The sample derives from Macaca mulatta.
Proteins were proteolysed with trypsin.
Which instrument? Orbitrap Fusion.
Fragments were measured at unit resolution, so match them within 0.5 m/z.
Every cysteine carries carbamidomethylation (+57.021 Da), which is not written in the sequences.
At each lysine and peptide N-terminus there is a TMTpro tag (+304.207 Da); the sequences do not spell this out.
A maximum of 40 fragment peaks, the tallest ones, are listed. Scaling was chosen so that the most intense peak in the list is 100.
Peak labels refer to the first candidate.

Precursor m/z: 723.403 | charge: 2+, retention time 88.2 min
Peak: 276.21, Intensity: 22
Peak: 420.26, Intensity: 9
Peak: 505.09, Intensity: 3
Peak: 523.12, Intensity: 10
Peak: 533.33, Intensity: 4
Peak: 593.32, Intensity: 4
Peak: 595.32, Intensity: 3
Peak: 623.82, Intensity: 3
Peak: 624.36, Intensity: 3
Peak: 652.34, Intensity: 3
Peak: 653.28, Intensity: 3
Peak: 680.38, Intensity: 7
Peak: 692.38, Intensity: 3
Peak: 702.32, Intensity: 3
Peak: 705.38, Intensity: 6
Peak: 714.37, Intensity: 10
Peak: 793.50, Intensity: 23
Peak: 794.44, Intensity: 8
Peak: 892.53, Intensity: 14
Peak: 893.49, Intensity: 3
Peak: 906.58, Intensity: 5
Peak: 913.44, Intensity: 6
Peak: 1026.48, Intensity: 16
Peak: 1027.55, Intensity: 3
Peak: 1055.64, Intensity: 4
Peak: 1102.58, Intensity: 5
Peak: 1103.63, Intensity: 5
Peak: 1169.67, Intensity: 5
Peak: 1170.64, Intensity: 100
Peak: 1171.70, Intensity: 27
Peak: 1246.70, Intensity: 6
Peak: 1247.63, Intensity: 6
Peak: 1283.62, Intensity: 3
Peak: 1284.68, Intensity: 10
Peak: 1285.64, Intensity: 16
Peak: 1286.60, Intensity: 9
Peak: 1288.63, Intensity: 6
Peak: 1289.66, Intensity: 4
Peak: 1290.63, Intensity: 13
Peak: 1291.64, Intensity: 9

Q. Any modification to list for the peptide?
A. None.

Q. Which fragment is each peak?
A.
  276.21 y2 +TR
  653.28 y5 +VYD
  913.44 y7 +FI
  1026.48 y8 +I
  420.26 b1 +D
  533.33 b2 +I
  680.38 b3 +F
  793.50 b4 +I
  892.53 b5 +V
  1055.64 b6 +Y
  1170.64 b7 +D
  652.34 a3
  714.37 parent-H2O++
  794.44 b4 isotope
  893.49 b5 isotope
  1027.55 y8 isotope
  1171.70 b7 isotope

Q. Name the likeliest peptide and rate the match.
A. DIFIVYDTR (very strong, 99%)

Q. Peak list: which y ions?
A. y2, y5, y7 and y8.

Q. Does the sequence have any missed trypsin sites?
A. There are none.

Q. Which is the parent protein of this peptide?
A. Protein-glutamine gamma-glutamyltransferase 4 (TGM4, A0A5F8AHV0), residues 375 to 383; it is shared, with other genes numbering 1.